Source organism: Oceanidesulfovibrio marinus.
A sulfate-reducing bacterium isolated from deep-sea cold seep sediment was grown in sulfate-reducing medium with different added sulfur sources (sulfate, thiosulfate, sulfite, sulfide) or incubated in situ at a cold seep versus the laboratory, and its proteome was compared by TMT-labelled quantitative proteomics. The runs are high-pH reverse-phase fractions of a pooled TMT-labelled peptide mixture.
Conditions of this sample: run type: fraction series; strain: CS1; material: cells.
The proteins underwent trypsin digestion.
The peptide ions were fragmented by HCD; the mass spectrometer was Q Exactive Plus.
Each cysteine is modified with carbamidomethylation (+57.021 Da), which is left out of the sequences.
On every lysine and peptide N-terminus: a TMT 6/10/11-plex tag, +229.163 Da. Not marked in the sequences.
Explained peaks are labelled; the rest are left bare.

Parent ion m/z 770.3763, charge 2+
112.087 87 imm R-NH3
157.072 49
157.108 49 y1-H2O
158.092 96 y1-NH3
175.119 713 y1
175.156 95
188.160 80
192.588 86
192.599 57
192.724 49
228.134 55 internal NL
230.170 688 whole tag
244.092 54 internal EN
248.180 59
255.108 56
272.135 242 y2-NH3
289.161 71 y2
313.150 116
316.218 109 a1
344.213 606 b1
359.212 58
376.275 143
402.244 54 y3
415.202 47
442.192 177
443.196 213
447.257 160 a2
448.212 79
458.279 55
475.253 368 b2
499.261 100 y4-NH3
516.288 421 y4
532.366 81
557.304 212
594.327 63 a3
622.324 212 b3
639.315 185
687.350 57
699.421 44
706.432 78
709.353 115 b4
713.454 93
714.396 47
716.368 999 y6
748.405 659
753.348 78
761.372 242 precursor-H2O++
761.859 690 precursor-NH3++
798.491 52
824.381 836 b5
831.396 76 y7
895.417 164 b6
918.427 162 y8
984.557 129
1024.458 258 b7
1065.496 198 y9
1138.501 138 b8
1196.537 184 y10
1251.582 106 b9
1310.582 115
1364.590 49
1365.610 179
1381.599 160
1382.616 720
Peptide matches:
1) NMFSDAENLNR (0.99)
Modifications: only the fixed ones; Molecular formula: C61[13C]4H103N18[15N]O22S; Mass error: +2.0 ppm; From protein: HAMP domain-containing protein (E8L03_12590, A0ABX6NGG2); Protein's organism: Oceanidesulfovibrio marinus; Observed mass: 1538.738 Da; Residues whose order the peaks leave open: none